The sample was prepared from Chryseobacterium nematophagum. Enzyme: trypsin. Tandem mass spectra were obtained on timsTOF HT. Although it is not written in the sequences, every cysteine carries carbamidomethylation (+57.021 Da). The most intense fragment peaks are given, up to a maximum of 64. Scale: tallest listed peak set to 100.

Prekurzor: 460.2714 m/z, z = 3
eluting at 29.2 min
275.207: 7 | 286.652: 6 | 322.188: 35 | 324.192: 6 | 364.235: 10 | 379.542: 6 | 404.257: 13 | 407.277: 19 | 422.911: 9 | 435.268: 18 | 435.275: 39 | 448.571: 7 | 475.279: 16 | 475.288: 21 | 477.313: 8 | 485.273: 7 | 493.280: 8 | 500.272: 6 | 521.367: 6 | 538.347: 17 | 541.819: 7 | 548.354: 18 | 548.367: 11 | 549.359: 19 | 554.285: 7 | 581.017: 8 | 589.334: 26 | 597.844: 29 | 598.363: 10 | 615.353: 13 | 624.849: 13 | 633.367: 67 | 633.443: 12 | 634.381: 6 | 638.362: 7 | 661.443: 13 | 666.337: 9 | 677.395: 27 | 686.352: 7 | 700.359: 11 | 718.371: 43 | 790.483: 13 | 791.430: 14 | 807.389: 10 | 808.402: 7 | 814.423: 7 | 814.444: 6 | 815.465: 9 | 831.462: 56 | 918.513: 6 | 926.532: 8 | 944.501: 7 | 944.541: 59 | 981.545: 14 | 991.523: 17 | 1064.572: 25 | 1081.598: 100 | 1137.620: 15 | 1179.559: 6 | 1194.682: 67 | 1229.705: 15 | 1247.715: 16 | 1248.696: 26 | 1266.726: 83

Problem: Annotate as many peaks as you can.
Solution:
275.207 y2
404.257 y3
475.288 y4
589.334 y5
718.371 y6
831.462 y7
944.541 y8
1081.598 y9
1194.682 y10
597.844 y10 2+
633.367 y11 2+
435.268 b4
548.354 b5
661.443 b6
790.483 b7
286.652 y5-NH3 2+
700.359 y6-H2O
814.423 y7-NH3
926.532 y8-H2O
1064.572 y9-NH3
1247.715 y11-H2O
1248.696 y11-NH3
624.849 y11-NH3 2+
407.277 a4
633.443 a6
322.188 int ALH
364.235 int LHI
493.280 int HIIE

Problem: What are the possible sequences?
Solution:
* IALHIIENAEKK: secure

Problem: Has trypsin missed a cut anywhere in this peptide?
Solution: Number missed: 1, directly after K11.

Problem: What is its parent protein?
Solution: Cysteine synthase family protein (D1632_11580, A0A3M7L8C9), residues 48 to 59; it is shared, with other genes numbering 2.